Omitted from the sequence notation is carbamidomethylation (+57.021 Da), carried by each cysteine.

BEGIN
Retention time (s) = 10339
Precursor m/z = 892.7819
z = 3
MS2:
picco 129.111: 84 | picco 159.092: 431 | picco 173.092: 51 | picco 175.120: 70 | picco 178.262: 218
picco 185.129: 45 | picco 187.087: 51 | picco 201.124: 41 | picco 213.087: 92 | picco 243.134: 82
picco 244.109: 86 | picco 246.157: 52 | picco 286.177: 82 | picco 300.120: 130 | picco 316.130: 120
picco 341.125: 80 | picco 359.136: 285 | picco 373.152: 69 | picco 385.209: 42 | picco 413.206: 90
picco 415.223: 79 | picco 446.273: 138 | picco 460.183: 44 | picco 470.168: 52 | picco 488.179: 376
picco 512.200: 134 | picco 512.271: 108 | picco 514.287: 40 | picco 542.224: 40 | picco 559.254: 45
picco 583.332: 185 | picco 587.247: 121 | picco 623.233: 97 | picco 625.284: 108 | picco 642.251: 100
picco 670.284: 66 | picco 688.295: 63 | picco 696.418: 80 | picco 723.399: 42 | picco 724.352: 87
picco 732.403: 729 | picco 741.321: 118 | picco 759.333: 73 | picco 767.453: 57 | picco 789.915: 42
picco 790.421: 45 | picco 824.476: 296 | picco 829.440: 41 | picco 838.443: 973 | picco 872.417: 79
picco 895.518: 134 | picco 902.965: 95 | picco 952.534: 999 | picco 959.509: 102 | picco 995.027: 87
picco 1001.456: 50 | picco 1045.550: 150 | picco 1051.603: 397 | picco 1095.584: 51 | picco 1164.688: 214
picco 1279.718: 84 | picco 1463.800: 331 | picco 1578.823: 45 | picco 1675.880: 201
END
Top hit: DGWEVTALEPDPSDLVGAGAIHSLAR (firm, 99%)
Elemental formula: C117H182N32O40; Intensity explained: 92%; Order not shown by the fragments: D1-W3, P12-S13, S23-L24
Peak assignments:
159.092 W immonium
173.092 TA internal
175.120 y1
185.129 AL internal
201.124 VT internal
213.087 PD internal
243.134 LE internal
244.109 GW internal
246.157 y2
286.177 TAL internal
300.120 DPS internal
316.130 WE internal
341.125 b3-H2O
359.136 b3
373.152 GWE internal
385.209 DLVG internal
413.206 PSDL internal
415.223 TALE internal
446.273 y4
460.183 a4
470.168 b4-H2O
488.179 b4
512.200 PDPSD internal
512.271 PSDLV internal
559.254 a5
583.332 y5
587.247 b5
625.284 PDPSDL internal
670.284 b6-H2O
688.295 b6
696.418 y6
723.399 y15-H2O 2+
732.403 y15 2+
741.321 b7-H2O
759.333 b7
767.453 y7
789.915 y16 2+
790.421 y16 2+ isotope
824.476 y8
829.440 y17-H2O 2+
838.443 y17 2+
872.417 b8
895.518 y9
902.965 y18 2+
952.534 y10
959.509 y19 2+
995.027 y20 2+
1001.456 b9
1045.550 y21 2+
1051.603 y11
1164.688 y12
1279.718 y13
1463.800 y15
1578.823 y16
1675.880 y17

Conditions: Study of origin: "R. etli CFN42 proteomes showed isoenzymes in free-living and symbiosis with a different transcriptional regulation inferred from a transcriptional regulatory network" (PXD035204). Sample origin: Rhizobium etli CFN 42. The sample was digested using trypsin. Note that the data were acquired on LTQ with HCD fragmentation.